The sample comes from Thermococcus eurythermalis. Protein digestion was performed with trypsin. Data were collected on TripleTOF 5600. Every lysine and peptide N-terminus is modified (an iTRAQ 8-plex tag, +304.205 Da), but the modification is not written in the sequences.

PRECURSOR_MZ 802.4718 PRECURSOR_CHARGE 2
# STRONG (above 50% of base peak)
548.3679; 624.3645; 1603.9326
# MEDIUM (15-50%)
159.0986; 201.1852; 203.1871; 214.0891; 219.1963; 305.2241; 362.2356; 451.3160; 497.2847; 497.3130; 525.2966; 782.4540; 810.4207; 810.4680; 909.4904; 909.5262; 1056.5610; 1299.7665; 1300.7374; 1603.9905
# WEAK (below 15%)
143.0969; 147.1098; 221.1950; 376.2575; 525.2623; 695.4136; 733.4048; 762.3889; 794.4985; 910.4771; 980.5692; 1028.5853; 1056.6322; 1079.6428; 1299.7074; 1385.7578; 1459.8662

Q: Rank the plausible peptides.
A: GYVWVFPK
Estimated confidence: 0.99

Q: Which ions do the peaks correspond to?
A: 362.24 = b1; 451.32 = y1; 497.31 = a2; 525.30 = b2; 548.37 = y2; 624.36 = b3; 695.41 = y3; 782.45 = a4; 794.50 = y4; 810.47 = b4; 909.53 = b5; 980.57 = y5; 1028.59 = a6; 1056.56 = b6; 1079.64 = y6; 1603.93 = precursor

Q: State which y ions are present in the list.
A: y1, y2, y3, y4, y5 and y6.

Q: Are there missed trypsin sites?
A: It has none.